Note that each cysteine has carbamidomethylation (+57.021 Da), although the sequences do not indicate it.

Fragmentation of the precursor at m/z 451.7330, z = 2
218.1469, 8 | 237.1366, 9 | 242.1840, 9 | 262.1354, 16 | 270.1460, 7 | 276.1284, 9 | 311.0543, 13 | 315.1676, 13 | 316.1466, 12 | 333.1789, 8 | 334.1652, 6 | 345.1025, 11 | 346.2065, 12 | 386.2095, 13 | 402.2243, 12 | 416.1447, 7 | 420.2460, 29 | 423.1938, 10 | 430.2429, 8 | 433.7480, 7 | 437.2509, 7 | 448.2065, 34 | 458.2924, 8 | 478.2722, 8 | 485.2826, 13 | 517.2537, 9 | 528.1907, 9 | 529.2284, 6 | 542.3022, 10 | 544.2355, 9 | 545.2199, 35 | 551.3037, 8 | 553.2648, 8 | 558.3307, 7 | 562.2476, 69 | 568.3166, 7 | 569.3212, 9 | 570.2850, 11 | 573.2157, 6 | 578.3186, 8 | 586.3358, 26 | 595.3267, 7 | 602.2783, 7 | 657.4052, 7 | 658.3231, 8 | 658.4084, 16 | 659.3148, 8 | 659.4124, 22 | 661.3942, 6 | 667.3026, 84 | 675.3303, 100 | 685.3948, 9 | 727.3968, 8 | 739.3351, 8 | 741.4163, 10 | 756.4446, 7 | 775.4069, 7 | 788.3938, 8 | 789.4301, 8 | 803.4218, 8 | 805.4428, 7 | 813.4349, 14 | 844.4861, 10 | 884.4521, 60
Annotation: 218.1469 -> y2; 333.1789 -> y3; 448.2065 -> y4; 562.2476 -> y5; 675.3303 -> y6; 570.2850 -> b5; 315.1676 -> y3-H2O; 316.1466 -> y3-NH3; 544.2355 -> y5-H2O; 545.2199 -> y5-NH3; 437.2509 -> b4-H2O; 553.2648 -> b5-NH3; 667.3026 -> b6-H2O; 739.3351 -> b7-NH3; 345.1025 -> int NDD; 416.1447 -> int NDDA
Peptide: QVINDDAK
Estimated confidence: confident, 99%
Alternative assignments: nothing close
Precursor mass error: +1.0 ppm
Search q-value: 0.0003
Precursor neutral mass: 901.451 Da
Stretches of unproven order: Q1-V2, A7-K8

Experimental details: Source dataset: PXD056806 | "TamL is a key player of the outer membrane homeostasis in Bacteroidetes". The sample was taken from Flavobacterium johnsoniae. The sample: medium: CYE medium. The peptides come from proteins digested with trypsin. The experiment used timsTOF Pro as its mass spectrometer.